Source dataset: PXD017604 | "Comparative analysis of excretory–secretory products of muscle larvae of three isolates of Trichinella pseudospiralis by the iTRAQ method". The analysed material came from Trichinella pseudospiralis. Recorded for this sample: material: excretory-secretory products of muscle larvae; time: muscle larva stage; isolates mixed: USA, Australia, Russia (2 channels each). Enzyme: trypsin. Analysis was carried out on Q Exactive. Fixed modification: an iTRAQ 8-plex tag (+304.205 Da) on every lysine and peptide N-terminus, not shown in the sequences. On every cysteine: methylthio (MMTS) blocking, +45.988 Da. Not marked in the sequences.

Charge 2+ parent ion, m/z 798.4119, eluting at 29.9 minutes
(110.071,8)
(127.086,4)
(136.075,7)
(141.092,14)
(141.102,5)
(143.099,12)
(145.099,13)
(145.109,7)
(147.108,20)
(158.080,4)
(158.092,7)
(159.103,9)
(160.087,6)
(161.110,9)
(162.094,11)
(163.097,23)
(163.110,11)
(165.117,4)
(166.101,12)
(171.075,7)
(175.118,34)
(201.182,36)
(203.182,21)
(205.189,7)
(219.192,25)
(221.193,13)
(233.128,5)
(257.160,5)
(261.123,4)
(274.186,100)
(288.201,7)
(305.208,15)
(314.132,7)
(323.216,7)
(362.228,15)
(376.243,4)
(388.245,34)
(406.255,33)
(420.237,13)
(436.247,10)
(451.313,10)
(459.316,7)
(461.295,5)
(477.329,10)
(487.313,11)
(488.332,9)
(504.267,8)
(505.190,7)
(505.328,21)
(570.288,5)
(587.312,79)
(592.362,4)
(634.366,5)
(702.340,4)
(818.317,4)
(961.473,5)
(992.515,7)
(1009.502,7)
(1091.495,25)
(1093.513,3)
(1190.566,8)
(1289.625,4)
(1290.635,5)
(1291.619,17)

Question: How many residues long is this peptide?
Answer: Length: 11 residues.

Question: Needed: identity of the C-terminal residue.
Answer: Arginine (R).

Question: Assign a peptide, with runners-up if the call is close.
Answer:
1. TVPYEDPTDVR - high, 99%

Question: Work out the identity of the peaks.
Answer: {"136.075": "immonium Y", "158.092": "y1-NH3", "175.118": "y1", "233.128": "int. PY-CO", "257.160": "y2-NH3", "261.123": "int. PY", "274.186": "y2", "314.132": "int. DPT", "406.255": "b1", "477.329": "a2", "487.313": "b2-H2O", "505.190": "int. PYED", "505.328": "b2", "570.288": "y5-NH3", "587.312": "y5", "702.340": "y6", "1009.502": "b6", "1091.495": "y9", "1190.566": "y10"}